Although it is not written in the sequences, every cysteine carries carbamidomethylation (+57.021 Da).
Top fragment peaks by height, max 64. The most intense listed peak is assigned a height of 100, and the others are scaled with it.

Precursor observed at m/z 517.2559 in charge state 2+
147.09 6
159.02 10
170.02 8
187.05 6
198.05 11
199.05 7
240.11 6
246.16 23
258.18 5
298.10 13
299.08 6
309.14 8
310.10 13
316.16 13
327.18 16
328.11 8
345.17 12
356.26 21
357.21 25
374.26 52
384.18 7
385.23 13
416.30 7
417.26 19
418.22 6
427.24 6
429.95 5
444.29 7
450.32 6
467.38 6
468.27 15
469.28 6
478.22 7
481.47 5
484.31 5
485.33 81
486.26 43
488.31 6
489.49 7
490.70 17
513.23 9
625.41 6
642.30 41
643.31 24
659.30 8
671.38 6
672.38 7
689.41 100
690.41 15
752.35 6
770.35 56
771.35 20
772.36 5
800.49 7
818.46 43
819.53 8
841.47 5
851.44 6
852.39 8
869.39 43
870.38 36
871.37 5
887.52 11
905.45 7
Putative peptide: QSEWEQVK (confidence 90%)
Formula: C45H68N12O16 | Theoretical neutral mass: 1032.4876 Da | Bonds covered: 6 of 7 | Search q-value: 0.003 | Source protein: P146 adhesin like-protein, p97 paralog (p146, Q5ZZM3) | Observed mass: 1032.497 Da
Marked peaks:
147.09: y1
246.16: y2
374.26: y3
689.41: y5
818.46: y6
905.45: y7
345.17: b3
356.26: y3-H2O
357.21: y3-NH3
671.38: y5-H2O
672.38: y5-NH3
800.49: y6-H2O
198.05: b2-H2O
327.18: b3-H2O
513.23: b4-H2O
642.30: b5-H2O
770.35: b6-H2O
869.39: b7-H2O
887.52: b7 or y7-H2O
159.02: Imm-W
690.41: y5 13C
819.53: y6 13C

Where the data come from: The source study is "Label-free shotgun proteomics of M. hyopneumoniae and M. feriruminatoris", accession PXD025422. Species listed for the study: Mesomycoplasma hyopneumoniae 232 and Mycoplasma feriruminatoris. Enzyme: trypsin. MS instrument: LTQ Orbitrap Velos | fragmentation: CID. The fragment scans are low resolution (about ±0.5 m/z).